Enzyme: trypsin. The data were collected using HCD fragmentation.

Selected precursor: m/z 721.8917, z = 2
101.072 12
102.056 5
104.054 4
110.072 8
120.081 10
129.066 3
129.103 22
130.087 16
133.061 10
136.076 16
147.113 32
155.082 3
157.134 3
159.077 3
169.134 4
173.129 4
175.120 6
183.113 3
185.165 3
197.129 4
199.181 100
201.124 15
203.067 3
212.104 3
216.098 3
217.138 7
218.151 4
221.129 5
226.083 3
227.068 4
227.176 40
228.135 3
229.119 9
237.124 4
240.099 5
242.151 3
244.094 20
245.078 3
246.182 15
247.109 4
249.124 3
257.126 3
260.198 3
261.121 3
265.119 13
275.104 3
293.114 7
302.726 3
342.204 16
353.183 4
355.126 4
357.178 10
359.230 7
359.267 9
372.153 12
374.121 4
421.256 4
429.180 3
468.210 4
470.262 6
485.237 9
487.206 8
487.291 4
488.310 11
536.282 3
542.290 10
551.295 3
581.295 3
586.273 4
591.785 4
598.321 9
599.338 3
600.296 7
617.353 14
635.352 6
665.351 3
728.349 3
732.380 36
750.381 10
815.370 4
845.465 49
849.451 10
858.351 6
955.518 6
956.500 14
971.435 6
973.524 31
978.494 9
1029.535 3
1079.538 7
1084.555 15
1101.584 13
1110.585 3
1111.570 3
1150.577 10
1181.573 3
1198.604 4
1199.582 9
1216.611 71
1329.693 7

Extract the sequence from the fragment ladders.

The neutral mass calculated from the precursor m/z 721.8917 and charge 2+ is 1441.769 Da.

y-ion ladder, read starting at the C-terminus, from H2O plus a proton (19.018):
y1 147.113: +128.095 = K
y2 246.182: +99.069 = V
y3 359.267: +113.085 = L/I
y4 488.310: +129.043 = E
y5 617.353: +129.043 = maybe E
y6 732.380: +115.027 = D
y7 845.465: +113.085 = L/I
y8 973.524: +128.059 = Q
y9 1101.584: +128.060 = Q
y10 1216.611: +115.027 = D
y11 1329.693: +113.082 = L/I
Mass difference, last y ion to MH+: 113.08 = L/I

b ladder from the N-terminus, baseline proton = 1.007:
b2 227.176: +226.169 = maybe L/I + L/I
b3 342.204: +115.028 = D
b4 470.262: +128.058 = Q
b5 598.321: +128.059 = Q

From these steps alone: LLDQQLD(129.043 Da)ELVK. Mass does not tell L from I, so L stands for either.

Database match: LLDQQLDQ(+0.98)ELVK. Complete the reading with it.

Gap 129.043 -> Q(+0.98) (129.043)
Whole peptide: calculated 1441.766 Da, measured 1441.769.

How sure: 99%
Interpreted peaks:
* 199.181 = a2
* 1216.611 = y10
* 845.465 = y7
* 227.176 = b2
* 732.380 = y6
* 147.113 = y1
* 973.524 = y8
* 129.103 = y1-H2O
* 244.094 = internal-DQ
* 130.087 = y1-NH3
* 342.204 = b3
* 1084.555 = y9-NH3
* 246.182 = y2
* 201.124 = internal-LD-CO
* 617.353 = y5
* 956.500 = y8-NH3
* 1101.584 = y9
* 372.153 = internal-DQQ
* 101.072 = imm. Q
* 488.310 = y4
* 542.290 = y9-H2O^2
* 357.178 = internal-LDQ
* 485.237 = internal-LDQQ
* 359.267 = y3
* 229.119 = internal-LD
* 598.321 = b5
* 1199.582 = y10-NH3
* 487.206 = internal-LDQ(+0.98)E
* 1329.693 = y11
* 600.296 = y10-NH3^2
* 470.262 = b4
* 955.518 = y8-H2O
* 102.056 = imm. E
* 1198.604 = y10-H2O
* 374.121 = internal-DQ(+0.98)E
* 581.295 = b5-NH3
* 257.126 = internal-QQ
* 599.338 = y5-H2O
* 665.351 = y11^2
* 242.151 = internal-QL
* 245.078 = internal-DQ(+0.98)
* 216.098 = internal-DQ-CO
* 551.295 = y9^2
Likely co-fragmented peptide: EYATEVDVDFVR, charge 2, m/z 721.85; its peaks: y1 175.120, b2 293.114, y3 421.256, y4 536.282, y5 635.352, y6 750.381, y7 849.451, y8 978.494, y9 1079.538, y10 1150.577